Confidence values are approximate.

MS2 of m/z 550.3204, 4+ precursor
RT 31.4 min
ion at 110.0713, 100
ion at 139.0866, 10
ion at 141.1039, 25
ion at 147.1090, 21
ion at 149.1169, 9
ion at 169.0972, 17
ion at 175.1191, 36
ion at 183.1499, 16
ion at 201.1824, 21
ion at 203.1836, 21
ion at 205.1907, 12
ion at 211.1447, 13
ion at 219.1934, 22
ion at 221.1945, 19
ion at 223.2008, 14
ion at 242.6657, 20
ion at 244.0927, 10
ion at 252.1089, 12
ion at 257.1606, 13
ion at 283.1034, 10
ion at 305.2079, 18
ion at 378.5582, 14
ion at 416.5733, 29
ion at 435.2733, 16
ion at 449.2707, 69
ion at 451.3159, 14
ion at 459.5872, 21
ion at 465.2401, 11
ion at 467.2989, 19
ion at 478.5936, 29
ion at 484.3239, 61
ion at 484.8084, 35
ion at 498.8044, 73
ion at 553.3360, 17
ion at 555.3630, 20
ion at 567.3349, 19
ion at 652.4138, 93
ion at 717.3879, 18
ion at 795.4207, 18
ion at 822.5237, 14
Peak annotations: H immonium (110.0713); y6 (652.4138); b3++ (498.8044); b2++ (449.2707); y4 (484.3239); y1 (175.1191); b5+++ (416.5733); b7+++ (478.5936); b6+++ (459.5872); y4++ (242.6657); y5 (555.3630); y4-NH3 (467.2989); b4++ (567.3349); intact tag (305.2079); b7++ (717.3879); int PA (169.0972); int LP-CO (183.1499); y8 (822.5237); b4+++ (378.5582); y2-NH3 (257.1606); int LP (211.1447); int HN (252.1089); b1 (465.2401); int NE (244.0927)
Best match: [+304.2054]-C[+57.0215]K[+304.2054]VHNEGLPAPIVR
Probability: 0.99
Competing matches: none close
Mods: an iTRAQ 8-plex tag on the N-terminus, carbamidomethylation on C1 and an iTRAQ 8-plex tag on K2; Theoretical neutral mass: 2197.2615 Da; Error: -4.1 ppm; Share of listed intensity explained: 72%; Cleavages seen: 11 of 13; Observed mass: 2197.252 Da

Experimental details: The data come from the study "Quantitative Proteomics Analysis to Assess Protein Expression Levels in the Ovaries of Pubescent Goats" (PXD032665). organism=Capra hircus. The sample: strain: Anhui white goat; material: ovary; itraq mix: prepubertal and pubertal ovaries. Proteins were cut into peptides with trypsin. Data were collected on Q Exactive HF.